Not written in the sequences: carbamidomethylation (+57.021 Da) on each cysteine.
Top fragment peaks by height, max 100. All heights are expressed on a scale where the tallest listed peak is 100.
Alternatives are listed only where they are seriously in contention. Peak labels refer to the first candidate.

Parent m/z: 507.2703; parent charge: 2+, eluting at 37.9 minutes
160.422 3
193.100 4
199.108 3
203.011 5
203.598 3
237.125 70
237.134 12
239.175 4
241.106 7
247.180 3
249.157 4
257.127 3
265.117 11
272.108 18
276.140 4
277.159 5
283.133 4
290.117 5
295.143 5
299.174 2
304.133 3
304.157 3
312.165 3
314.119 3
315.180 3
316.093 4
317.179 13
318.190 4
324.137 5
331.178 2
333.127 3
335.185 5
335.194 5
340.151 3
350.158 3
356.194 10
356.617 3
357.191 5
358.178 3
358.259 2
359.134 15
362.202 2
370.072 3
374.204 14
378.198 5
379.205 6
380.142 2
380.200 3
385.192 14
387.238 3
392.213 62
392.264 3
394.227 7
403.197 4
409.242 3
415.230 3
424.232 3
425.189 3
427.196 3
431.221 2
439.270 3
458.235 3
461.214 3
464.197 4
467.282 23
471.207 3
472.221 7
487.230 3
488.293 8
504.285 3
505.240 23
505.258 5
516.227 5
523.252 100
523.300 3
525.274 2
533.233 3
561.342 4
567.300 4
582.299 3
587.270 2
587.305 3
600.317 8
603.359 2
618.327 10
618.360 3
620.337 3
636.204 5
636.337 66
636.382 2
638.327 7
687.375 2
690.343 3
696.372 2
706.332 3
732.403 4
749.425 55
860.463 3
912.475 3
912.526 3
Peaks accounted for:
y5 523.252
a2 237.125
y6 636.337
y4 392.213
y7 749.425
y5-H2O 505.240
int MGT-H2O 272.108
y4-H2O 374.204
y3-H2O 317.179
b2 265.117
y6-H2O 618.327
y3 335.194
b3 378.198
int MGT 290.117
int IMGT 403.197
y7-NH3 732.403
y8 912.475
Proposed peptide: TYLIMGTSK [confident]
Formula: C45H76N10O14S; Precursor error: -0.3 ppm; Residues the ladder does not order: T7-K9

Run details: Proteins were subjected to digestion with trypsin. Source instrument: timsTOF Pro.